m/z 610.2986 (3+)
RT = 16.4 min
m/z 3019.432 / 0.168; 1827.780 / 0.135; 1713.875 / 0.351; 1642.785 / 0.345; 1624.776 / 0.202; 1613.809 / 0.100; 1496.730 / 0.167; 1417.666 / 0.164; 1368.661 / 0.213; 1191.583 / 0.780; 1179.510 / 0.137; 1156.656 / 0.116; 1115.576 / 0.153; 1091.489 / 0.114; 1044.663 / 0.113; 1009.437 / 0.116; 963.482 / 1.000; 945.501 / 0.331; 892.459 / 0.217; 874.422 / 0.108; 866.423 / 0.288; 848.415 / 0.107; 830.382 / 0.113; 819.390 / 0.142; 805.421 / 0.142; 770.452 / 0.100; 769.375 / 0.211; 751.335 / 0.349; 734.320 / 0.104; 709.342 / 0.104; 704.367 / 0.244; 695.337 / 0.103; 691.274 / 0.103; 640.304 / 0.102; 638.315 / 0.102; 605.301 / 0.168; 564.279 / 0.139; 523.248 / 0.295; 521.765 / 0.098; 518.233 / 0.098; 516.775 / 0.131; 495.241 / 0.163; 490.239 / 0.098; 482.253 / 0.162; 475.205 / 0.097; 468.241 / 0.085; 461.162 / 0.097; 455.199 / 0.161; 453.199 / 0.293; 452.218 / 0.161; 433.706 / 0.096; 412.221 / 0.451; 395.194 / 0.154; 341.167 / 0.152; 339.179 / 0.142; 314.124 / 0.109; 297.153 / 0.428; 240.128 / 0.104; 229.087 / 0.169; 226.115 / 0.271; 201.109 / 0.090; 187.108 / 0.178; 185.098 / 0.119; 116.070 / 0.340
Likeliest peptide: SPEKYVTSAPMPEPQAP
Posterior probability: 0.99
Elemental formula: C81H125N19O27S; Matched intensity: 65%; Backbone bonds with an ion: 12 of 16; Residues the ladder does not order: S1-P2, K4-Y5, P12-E13, P14-Q15
Fragment annotation: 116.070 (y1); 187.108 (y2); 412.221 (y4); 638.315 (y6); 769.375 (y7); 866.423 (y8); 185.098 (b2); 314.124 (b3); 605.301 (b5); 704.367 (b6); 805.421 (b7); 892.459 (b8); 963.482 (b9); 482.253 (b9²⁺); 1191.583 (b11); 1417.666 (b13); 709.342 (b13²⁺); 1642.785 (b15); 1713.875 (b16); 297.153 (y3-H2O); 395.194 (y4-NH3); 523.248 (y5-H2O); 751.335 (y7-H2O); 848.415 (y8-H2O); 874.422 (b8-H2O); 945.501 (b9-H2O); 521.765 (b10-H2O²⁺); 1496.730 (b14-H2O); 1624.776 (b15-H2O); 452.218 (int PEPQ); 455.199 (int PMPE)

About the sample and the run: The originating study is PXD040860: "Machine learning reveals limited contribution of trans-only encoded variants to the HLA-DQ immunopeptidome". Biological source: Homo sapiens. Experimental condition: run type: fraction series; strain: IHW09093; material: HLA-homozygous B lymphoblastoid cells; medium: RPMI with 15% fetal bovine serum and sodium pyruvate; extract: HLA-DQ-bound peptides (SPVL3 antibody affinity eluate); fraction: RP-HPLC fraction 19. Protease: none. Instrument for these spectra: TripleTOF 5600.